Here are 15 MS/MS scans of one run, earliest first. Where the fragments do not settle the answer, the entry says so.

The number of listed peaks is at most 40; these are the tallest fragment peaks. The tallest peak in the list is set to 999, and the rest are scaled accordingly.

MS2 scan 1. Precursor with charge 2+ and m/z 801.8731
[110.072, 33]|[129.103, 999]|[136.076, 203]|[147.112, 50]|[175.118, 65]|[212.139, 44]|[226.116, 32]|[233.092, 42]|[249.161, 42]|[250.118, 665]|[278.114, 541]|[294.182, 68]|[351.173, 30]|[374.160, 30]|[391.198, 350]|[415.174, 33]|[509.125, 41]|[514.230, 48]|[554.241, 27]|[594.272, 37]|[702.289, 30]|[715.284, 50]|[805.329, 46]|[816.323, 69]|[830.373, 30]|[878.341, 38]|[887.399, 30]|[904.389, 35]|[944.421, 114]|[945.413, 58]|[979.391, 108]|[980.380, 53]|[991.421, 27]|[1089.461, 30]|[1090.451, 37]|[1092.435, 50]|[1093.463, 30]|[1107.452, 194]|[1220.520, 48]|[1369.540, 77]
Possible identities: no confident match

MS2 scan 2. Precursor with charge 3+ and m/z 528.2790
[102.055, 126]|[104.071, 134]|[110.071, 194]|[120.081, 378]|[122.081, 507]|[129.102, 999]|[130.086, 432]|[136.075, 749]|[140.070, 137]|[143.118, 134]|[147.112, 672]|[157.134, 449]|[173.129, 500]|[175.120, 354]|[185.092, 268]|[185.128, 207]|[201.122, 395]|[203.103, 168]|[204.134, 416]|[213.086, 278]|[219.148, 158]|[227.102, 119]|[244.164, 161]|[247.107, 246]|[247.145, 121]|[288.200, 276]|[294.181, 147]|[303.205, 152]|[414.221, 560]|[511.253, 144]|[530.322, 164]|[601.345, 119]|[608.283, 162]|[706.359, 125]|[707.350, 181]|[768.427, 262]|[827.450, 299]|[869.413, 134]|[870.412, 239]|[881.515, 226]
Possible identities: no peptide assigned

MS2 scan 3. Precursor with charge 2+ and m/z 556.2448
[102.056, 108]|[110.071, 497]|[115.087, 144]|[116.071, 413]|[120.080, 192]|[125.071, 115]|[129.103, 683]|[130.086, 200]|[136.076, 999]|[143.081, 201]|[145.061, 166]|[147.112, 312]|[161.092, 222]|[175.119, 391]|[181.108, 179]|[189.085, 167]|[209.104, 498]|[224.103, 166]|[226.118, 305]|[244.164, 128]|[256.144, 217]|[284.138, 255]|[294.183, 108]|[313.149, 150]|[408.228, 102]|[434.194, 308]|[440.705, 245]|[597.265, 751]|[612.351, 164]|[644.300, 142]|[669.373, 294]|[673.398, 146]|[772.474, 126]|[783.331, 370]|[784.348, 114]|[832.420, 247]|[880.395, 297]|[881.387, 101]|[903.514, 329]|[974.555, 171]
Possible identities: no peptide assigned

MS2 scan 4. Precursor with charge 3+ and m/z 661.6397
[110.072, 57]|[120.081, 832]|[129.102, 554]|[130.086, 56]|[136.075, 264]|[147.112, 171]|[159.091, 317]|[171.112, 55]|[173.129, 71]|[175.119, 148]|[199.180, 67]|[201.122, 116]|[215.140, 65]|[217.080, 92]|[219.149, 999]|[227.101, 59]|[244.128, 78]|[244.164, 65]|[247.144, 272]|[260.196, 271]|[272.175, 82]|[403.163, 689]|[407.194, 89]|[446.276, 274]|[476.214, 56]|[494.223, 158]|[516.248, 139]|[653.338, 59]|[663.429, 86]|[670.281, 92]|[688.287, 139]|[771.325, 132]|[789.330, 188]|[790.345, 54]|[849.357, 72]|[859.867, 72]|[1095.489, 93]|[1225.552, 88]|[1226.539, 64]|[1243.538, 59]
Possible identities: no confident match

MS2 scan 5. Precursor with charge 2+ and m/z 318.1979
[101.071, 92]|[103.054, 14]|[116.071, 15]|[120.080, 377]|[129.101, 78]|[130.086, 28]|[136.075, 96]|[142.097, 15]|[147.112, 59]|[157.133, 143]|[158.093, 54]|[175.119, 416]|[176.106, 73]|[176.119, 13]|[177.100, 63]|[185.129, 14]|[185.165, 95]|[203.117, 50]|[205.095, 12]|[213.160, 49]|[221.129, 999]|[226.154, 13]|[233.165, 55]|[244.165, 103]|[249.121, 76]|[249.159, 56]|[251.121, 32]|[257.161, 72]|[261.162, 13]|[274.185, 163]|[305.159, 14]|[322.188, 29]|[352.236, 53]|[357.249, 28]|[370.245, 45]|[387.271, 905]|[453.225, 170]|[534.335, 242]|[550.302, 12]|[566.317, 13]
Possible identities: unknown

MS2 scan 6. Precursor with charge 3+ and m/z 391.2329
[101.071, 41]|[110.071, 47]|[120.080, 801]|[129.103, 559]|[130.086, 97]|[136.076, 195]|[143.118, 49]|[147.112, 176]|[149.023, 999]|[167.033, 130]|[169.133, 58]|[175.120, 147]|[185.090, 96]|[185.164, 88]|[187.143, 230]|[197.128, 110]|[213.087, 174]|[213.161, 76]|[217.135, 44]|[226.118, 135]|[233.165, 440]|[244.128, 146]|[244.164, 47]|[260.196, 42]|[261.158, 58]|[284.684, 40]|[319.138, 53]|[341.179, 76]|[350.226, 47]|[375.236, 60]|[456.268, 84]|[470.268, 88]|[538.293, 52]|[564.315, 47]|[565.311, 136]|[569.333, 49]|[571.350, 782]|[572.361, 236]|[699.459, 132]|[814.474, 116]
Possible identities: no peptide assigned

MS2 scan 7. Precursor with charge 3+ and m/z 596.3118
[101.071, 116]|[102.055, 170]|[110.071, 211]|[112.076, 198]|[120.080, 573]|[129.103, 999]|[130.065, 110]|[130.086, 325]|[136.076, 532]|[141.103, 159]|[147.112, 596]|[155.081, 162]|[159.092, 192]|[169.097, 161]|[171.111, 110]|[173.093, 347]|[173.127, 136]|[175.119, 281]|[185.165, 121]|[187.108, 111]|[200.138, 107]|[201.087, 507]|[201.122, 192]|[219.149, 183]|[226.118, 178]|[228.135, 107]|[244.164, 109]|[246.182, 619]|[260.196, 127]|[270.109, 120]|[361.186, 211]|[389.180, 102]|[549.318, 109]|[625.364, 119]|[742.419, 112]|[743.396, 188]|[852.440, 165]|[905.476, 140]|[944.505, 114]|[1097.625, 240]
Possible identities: no confident match

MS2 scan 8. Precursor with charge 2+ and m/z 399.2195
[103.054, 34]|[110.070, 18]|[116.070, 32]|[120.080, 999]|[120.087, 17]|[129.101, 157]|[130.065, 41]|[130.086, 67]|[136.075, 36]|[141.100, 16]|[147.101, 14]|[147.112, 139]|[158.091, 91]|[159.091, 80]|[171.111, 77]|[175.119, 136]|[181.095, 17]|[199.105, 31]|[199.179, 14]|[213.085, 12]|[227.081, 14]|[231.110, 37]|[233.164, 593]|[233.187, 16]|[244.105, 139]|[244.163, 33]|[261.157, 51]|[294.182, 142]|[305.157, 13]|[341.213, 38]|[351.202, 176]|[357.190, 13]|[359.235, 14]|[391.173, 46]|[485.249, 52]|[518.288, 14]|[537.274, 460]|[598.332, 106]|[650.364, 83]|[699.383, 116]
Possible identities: no confident match

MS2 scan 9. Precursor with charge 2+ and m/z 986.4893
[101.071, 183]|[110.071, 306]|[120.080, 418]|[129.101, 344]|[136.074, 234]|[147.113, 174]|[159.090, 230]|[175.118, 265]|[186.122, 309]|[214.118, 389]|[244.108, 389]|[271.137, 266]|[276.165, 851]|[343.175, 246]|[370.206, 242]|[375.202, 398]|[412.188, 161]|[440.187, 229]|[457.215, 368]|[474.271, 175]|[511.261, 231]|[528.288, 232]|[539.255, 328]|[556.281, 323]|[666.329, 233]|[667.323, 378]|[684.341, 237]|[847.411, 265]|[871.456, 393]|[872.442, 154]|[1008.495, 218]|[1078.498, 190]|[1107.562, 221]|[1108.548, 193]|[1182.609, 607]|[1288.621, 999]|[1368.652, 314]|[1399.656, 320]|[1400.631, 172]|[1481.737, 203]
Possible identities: not identified

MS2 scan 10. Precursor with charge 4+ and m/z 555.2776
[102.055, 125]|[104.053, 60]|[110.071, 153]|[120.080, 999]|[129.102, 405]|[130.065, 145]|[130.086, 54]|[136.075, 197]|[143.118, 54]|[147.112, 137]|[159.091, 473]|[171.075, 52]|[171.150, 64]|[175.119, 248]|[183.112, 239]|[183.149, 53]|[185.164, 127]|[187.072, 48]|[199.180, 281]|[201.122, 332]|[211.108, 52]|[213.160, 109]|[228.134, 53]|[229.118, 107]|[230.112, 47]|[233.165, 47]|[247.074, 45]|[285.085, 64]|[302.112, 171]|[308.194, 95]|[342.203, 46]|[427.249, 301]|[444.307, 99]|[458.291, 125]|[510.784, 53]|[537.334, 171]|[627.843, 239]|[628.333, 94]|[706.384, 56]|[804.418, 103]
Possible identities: {"EVWDMFGVSFINHPDLRR": "more likely than not"}
Annotated peaks:
120.080	imm. F
159.091	imm. W
201.122	a2
175.119	y1
627.843	y10^2
302.112	int(WD)
110.071	imm. H
102.055	a1
229.118	b2
444.307	y3
104.053	imm. M
510.784	y8^2
228.134	int(IN)
211.108	b2-H2O
247.074	int(DM)

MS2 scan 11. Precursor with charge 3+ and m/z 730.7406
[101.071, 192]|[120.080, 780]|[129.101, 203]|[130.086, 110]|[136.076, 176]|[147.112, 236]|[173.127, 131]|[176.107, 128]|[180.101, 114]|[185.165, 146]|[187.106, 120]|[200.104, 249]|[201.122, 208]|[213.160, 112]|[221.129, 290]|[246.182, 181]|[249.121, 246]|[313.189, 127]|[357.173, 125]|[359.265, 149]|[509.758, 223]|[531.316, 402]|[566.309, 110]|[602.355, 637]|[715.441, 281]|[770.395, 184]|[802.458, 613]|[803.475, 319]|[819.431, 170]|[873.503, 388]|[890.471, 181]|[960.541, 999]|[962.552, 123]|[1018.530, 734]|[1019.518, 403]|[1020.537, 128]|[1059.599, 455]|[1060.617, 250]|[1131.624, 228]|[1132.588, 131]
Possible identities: no peptide assigned

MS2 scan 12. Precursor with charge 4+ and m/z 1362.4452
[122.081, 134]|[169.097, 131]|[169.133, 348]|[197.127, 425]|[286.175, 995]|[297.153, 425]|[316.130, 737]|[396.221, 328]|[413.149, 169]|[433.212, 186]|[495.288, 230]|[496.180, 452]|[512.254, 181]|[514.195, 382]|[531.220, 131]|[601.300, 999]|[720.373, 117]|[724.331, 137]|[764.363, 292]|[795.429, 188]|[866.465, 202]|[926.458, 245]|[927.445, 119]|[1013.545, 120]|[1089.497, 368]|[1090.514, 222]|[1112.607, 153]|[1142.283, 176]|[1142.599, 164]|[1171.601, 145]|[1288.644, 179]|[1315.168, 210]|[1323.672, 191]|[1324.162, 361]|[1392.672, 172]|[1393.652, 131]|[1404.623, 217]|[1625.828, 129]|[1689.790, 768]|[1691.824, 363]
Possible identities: no reliable match

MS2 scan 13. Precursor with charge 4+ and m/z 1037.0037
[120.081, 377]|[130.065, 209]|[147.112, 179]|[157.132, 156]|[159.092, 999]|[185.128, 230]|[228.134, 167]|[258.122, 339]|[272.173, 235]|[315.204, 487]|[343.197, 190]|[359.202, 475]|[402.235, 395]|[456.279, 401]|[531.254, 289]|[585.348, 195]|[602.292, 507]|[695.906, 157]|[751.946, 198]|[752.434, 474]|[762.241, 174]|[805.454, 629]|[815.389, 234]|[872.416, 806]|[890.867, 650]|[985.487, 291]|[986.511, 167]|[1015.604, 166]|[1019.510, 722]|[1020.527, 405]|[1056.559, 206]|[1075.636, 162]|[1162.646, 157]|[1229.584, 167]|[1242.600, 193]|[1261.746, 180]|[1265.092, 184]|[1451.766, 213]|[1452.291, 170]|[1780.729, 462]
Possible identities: no confident match
A peptide near this m/z would explain some peaks: VVIEHGAVPIFVQLLASQSDDVREQAVWALGNVAGDSPR (4+, m/z 1036.55): y2 272.173, y3 359.202, y5 531.254, y6 602.292, b8 805.454, y9 872.416

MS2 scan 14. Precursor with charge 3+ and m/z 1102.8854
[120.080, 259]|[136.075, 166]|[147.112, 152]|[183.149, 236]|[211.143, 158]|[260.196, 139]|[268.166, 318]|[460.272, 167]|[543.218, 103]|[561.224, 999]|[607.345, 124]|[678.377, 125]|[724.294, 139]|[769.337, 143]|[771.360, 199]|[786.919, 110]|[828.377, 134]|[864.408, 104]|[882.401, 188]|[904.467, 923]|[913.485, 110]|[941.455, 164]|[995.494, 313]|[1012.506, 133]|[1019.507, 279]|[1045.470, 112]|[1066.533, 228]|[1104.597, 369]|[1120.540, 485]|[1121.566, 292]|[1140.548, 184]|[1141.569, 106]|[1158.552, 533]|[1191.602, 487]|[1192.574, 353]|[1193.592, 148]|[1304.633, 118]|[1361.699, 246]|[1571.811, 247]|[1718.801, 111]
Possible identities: unidentified

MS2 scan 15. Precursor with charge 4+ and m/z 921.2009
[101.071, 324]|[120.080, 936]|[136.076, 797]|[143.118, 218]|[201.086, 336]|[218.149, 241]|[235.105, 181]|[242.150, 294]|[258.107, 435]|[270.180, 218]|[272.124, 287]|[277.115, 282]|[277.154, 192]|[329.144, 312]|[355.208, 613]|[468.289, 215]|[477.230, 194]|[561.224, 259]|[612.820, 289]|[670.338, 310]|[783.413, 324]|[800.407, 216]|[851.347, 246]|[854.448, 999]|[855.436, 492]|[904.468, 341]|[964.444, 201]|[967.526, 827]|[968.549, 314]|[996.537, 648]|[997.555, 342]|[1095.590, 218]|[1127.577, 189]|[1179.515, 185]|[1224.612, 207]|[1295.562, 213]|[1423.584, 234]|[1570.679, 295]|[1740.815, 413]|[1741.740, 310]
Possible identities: unknown

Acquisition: This one is from Arabidopsis thaliana. Percoll-gradient nuclei isolation from seedlings; nuclear proteins stacked in SDS-PAGE gel, in-gel trypsin digestion; nanoAcquity nanoLC coupled to Q Exactive Plus, data-dependent acquisition, label-free XIC quantification (Proline). Sample details: strain: Col-0; material: seedling nuclei; time: 15-day-old seedlings; medium: MS medium with 1% sucrose; extract: nuclear protein extract. The digestion used trypsin. Mass spectrometer: Q Exactive Plus.